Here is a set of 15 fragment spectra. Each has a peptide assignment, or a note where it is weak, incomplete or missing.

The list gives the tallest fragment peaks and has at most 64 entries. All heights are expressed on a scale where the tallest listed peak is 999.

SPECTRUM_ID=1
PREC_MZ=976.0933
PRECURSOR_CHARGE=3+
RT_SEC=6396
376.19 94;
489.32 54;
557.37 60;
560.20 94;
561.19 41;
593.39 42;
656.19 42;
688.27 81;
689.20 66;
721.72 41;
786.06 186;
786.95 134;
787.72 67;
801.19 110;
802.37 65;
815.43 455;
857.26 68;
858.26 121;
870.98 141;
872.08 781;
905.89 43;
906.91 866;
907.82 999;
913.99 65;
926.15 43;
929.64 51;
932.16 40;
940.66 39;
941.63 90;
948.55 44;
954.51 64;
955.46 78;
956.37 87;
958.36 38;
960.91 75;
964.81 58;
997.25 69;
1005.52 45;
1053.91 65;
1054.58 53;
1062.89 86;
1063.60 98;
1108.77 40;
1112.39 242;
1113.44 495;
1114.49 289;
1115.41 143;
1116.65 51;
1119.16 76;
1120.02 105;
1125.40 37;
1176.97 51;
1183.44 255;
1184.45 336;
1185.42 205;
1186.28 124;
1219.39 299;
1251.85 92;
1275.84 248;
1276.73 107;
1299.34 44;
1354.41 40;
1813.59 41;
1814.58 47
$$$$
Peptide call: unassigned
Precursor neutral mass: 2925.258 Da

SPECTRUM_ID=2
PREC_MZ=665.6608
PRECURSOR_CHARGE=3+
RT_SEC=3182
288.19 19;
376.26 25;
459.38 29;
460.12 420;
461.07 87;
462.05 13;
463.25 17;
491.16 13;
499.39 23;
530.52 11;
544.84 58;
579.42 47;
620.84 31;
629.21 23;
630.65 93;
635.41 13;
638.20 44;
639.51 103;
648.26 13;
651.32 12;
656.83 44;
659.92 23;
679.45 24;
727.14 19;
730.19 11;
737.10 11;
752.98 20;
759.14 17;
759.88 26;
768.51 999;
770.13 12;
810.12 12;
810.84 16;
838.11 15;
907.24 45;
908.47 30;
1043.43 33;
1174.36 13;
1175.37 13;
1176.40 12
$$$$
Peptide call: no reliable match
Precursor neutral mass: 1993.961 Da

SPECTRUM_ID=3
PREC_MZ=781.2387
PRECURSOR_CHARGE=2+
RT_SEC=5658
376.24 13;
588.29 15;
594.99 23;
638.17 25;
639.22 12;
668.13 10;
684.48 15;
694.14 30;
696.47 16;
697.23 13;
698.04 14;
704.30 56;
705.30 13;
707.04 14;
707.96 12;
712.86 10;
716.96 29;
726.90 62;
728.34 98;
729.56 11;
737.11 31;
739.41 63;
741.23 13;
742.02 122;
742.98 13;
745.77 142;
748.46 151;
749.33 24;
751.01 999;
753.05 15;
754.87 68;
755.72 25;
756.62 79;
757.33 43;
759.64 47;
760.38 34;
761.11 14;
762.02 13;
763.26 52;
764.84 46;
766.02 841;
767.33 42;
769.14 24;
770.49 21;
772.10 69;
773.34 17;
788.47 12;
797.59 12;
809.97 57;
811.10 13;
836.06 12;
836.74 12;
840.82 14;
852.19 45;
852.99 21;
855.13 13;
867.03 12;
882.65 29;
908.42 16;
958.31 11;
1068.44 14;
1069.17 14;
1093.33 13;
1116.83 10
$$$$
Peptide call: unidentified
Precursor neutral mass: 1560.463 Da

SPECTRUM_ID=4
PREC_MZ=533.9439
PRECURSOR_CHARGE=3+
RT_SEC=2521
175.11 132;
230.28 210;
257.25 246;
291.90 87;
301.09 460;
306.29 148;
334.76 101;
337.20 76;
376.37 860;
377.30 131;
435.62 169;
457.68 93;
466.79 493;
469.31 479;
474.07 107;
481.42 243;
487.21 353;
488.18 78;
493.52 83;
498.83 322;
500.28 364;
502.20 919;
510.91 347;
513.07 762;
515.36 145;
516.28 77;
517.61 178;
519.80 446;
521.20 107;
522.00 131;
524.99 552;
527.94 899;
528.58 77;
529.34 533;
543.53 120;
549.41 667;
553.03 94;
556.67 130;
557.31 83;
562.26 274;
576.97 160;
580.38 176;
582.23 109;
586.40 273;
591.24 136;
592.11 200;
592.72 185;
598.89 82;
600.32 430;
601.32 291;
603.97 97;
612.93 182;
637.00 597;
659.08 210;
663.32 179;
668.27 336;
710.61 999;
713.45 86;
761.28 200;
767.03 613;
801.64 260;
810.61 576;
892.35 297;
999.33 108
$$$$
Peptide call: [+229.1629]-EHGDPGDTWK[+229.1629]
ID confidence: 0.60
Other possibilities: anything else, probability 0.40
Precursor neutral mass: 1598.810 Da
Marked peaks: 376.37: y1; 562.26: y2; 663.32: y3; 466.79: y6++; 668.27: b4; 334.76: b4++; 469.31: b7++; 519.80: b8++; 612.93: b9++; 761.28: y4-NH3; 510.91: b8-H2O++; 603.97: b9-H2O++; 553.03: y8++ or b3; 527.94: precursor-H2O+++; 377.30: y1 isotope

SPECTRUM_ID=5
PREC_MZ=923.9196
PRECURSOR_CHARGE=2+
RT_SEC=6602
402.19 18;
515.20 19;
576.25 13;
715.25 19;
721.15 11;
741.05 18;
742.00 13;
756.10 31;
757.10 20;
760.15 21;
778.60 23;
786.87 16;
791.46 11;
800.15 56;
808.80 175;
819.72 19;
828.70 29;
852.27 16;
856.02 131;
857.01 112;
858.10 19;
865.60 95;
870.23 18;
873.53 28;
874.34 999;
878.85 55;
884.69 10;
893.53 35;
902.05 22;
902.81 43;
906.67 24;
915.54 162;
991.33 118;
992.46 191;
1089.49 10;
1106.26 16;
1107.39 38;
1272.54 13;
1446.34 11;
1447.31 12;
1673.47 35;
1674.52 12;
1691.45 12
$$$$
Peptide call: unidentified
Precursor neutral mass: 1845.825 Da

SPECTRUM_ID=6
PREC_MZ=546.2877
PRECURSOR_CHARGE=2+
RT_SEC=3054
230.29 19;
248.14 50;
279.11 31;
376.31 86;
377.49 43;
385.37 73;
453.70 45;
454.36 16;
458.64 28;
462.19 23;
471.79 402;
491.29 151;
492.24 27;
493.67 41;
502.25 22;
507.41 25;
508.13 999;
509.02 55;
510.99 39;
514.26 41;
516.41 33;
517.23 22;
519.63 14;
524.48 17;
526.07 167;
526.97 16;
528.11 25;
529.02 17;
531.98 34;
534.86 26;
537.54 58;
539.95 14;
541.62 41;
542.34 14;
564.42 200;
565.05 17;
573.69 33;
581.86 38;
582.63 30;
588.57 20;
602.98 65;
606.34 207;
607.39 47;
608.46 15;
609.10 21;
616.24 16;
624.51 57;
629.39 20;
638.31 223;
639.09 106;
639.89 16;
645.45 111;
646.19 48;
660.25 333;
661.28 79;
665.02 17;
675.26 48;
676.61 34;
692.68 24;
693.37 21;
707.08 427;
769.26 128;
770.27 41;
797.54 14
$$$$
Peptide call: unknown
Precursor neutral mass: 1090.561 Da

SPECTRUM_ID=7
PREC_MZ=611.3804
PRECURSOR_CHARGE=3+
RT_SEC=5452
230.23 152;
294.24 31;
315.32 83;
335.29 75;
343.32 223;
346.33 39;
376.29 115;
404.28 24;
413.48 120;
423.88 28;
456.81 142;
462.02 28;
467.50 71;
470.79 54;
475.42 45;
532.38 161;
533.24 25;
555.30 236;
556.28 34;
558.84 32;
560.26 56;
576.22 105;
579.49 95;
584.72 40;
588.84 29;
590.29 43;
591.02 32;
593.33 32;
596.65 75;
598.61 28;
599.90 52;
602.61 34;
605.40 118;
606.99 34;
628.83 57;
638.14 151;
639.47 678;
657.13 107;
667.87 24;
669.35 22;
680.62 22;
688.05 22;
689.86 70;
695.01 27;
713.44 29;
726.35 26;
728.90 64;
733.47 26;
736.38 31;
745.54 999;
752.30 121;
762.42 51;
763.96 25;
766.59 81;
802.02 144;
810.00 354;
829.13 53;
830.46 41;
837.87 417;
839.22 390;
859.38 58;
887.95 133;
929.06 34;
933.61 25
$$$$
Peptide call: [+229.1629]-LPDGTWSLK[+229.1629]K[+229.1629]
ID confidence: 0.90
Protein: Dual specificity tyrosine-phosphorylation-regulated kinase 1A (Dyrk1a, Q61214)
Precursor neutral mass: 1831.119 Da
Marked peaks: 376.29: y1; 733.47: y2; 933.61: y4; 639.47: y7++; 745.54: y9++; 343.32: b1; 555.30: b3; 713.44: b5; 728.90: b9++; 315.32: a1; 605.40: precursor-H2O+++; 556.28: b3 isotope

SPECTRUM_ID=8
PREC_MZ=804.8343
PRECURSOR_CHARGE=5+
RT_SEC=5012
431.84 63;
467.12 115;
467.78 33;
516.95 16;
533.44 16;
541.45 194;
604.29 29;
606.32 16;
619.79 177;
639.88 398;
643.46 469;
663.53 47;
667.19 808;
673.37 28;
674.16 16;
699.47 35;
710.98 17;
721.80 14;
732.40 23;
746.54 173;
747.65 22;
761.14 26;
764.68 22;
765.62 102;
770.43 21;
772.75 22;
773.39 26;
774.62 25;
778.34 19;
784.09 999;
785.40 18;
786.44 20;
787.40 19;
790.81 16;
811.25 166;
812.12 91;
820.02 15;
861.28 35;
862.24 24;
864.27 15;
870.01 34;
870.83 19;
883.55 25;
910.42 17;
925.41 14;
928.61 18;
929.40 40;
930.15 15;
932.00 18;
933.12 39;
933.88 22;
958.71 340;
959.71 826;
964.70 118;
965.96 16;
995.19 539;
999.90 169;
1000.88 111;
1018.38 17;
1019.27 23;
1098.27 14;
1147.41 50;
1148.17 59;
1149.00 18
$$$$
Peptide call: unidentified
Precursor neutral mass: 4019.135 Da

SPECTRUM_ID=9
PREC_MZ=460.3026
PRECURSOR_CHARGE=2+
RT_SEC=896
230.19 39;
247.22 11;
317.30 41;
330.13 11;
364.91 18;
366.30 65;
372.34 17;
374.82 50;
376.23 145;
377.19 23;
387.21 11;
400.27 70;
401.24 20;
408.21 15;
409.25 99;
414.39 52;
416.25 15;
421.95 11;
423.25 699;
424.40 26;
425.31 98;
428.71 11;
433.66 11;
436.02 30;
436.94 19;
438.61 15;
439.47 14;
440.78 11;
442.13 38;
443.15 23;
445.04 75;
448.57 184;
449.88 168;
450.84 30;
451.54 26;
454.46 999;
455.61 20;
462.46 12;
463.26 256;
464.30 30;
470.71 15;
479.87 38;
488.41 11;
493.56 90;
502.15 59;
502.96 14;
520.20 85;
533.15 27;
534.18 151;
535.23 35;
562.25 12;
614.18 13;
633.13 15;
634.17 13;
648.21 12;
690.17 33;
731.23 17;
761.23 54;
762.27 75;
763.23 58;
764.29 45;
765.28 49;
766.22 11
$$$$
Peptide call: unassigned
Precursor neutral mass: 918.591 Da

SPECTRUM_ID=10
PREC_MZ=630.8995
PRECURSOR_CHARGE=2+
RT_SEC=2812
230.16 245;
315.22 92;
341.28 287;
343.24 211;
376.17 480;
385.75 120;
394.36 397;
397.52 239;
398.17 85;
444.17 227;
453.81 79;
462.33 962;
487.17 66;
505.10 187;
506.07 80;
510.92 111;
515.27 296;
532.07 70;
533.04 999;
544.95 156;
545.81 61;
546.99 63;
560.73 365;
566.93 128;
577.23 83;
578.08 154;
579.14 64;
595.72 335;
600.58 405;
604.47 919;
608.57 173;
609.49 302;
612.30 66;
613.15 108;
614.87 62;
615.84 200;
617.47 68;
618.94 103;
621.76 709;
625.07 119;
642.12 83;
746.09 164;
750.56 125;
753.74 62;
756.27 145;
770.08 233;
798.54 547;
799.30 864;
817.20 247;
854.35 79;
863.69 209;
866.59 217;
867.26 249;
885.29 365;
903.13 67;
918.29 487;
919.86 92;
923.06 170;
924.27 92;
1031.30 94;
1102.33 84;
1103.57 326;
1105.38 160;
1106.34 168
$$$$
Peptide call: [+229.1629]-LTALQEK[+229.1629]
ID confidence: 0.45
Other possibilities: anything else, probability 0.55
Precursor neutral mass: 1259.784 Da
Marked peaks: 376.17: y1; 505.10: y2; 746.09: y4; 817.20: y5; 918.29: y6; 343.24: b1; 444.17: b2; 515.27: b3; 756.27: b5; 885.29: b6; 867.26: b6-H2O; 315.22: a1; 621.76: precursor-H2O++; 506.07: y2 isotope

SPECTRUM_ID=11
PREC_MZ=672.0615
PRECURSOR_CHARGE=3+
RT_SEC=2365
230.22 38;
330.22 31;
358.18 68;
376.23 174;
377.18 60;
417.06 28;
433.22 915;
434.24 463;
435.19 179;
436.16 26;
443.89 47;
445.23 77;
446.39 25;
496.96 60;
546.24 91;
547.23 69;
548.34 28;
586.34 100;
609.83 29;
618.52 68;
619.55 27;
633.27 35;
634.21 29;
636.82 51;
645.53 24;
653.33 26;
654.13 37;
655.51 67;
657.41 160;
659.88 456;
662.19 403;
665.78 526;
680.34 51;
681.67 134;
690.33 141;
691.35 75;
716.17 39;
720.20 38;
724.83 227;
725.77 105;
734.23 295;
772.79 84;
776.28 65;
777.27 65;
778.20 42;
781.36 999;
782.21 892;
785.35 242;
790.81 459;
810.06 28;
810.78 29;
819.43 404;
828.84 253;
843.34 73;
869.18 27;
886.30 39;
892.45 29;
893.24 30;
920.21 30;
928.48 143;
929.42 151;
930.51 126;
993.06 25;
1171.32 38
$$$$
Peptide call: [+229.1629]-QSPISTPTSPGSLRK[+229.1629]
ID confidence: 0.85
Other possibilities: anything else, probability 0.15
Protein: Neuronal migration protein doublecortin (Dcx, O88809)
Precursor neutral mass: 2013.163 Da
Marked peaks: 376.23: y1; 645.53: y3; 443.89: y6++; 586.34: y9++; 636.82: y10++; 680.34: y11++; 785.35: y13++; 828.84: y14++; 358.18: b1; 445.23: b2; 655.51: b4; 843.34: b6; 330.22: a1; 377.18: y1 isotope; 446.39: b2 isotope

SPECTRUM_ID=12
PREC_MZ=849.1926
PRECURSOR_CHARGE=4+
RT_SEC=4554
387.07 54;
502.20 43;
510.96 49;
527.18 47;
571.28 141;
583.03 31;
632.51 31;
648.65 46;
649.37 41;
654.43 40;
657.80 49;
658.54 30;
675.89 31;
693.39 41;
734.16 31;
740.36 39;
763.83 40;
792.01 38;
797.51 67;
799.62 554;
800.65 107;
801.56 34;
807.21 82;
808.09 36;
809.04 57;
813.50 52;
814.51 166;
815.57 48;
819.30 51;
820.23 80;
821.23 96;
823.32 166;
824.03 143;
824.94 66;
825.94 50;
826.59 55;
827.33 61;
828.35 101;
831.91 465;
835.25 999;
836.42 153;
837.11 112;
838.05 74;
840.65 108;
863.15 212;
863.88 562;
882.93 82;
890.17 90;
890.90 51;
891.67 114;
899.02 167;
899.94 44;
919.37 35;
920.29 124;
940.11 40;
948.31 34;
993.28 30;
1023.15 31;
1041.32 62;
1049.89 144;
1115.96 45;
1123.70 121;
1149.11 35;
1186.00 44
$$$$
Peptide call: [+229.1629]-SSSSQTLTQFDSNIAPADPDTAIVHPVPIR
ID confidence: 0.40
Other possibilities: anything else, probability 0.60
Precursor neutral mass: 3392.741 Da
Marked peaks: 799.62: y15++; 835.25: y16++; 891.67: y17++; 1049.89: y20++; 920.29: b7; 899.02: b15++; 890.17: b15-H2O++; 807.21: b6 or b13++

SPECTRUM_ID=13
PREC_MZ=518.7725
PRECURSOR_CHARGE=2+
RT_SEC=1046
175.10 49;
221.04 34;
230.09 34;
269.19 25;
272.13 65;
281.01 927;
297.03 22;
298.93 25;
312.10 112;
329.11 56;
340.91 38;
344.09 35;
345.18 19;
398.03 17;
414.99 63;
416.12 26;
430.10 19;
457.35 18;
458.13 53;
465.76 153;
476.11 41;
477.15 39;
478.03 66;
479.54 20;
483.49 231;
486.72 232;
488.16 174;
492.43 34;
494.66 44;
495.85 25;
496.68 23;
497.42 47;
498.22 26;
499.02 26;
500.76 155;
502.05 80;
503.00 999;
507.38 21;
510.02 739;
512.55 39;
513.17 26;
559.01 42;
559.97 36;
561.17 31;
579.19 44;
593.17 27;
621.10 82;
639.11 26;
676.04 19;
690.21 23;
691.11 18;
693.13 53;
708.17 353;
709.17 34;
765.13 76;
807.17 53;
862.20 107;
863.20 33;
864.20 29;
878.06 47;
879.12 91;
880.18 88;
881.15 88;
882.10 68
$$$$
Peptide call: [+229.1629]-NNYSPGR
ID confidence: 0.55
Other possibilities: anything else, probability 0.45
Precursor neutral mass: 1035.530 Da
Marked peaks: 175.10: y1; 329.11: y3; 579.19: y5; 693.13: y6; 344.09: b1; 458.13: b2; 621.10: b3; 708.17: b4; 862.20: b6; 398.03: y4-H2O; 281.01: y5-H2O++; 690.21: b4-H2O; 430.10: a2; 593.17: a3; 510.02: precursor-H2O++; 709.17: b4 isotope; 863.20: b6 isotope

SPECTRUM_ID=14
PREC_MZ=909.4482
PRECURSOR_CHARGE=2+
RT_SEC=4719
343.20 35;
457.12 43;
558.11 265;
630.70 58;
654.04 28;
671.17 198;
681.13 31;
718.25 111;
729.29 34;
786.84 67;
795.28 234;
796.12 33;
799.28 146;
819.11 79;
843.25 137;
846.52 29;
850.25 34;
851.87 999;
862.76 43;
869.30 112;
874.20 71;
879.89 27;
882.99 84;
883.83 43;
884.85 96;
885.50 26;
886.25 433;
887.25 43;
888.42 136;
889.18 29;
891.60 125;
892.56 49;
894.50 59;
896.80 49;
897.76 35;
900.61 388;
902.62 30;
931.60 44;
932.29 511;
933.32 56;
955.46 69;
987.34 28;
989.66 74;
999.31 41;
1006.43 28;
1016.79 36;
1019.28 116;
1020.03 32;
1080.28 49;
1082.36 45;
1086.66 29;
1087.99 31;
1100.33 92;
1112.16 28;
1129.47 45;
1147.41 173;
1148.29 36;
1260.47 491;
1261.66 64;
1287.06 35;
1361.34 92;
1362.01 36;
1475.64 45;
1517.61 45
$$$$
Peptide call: no peptide assigned
Precursor neutral mass: 1816.882 Da

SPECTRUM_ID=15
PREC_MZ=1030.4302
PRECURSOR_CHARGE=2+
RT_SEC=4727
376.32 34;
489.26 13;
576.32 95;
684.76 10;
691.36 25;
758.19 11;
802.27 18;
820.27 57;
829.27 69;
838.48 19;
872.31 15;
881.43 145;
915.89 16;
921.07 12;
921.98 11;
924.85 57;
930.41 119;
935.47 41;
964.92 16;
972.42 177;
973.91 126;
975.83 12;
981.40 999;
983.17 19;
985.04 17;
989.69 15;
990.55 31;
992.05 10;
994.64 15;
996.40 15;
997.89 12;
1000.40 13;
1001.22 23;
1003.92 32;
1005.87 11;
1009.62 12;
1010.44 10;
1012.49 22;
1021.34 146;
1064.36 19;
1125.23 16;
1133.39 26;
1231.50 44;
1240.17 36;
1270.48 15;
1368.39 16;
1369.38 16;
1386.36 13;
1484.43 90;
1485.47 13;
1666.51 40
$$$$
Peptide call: [+42.0106]-ASPSC[+57.0215]FHS[+79.9663]EDEDSLK[+229.1629]
ID confidence: 0.99
Protein: cAMP-dependent protein kinase type I-beta regulatory subunit (Prkar1b, P12849)
Precursor neutral mass: 2058.846 Da
Marked peaks: 376.32: y1; 489.26: y2; 576.32: y3; 691.36: y4; 820.27: y5; 935.47: y6; 1231.50: y8; 930.41: y13++; 973.91: y14++; 829.27: b7; 1240.17: b10; 1369.38: b11; 1484.43: b12; 1133.39: y8-H3PO4; 1270.48: y9-H3PO4; 881.43: y13-H3PO4++; 924.85: y14-H3PO4++; 1386.36: b12-H3PO4; 1666.51: b14-H2O; 981.40: precursor-H3PO4++; 1021.34: precursor-H2O++; 1485.47: b12 isotope

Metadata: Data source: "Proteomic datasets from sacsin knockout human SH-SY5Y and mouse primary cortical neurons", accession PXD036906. The origin of the sample is Mus musculus. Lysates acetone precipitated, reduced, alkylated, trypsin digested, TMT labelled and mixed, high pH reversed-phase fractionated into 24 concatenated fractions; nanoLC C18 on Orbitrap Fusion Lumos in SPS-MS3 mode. Digestion protease: trypsin. How were the ions fragmented? By CID. Fragments were measured at unit resolution, so match them within 0.5 m/z.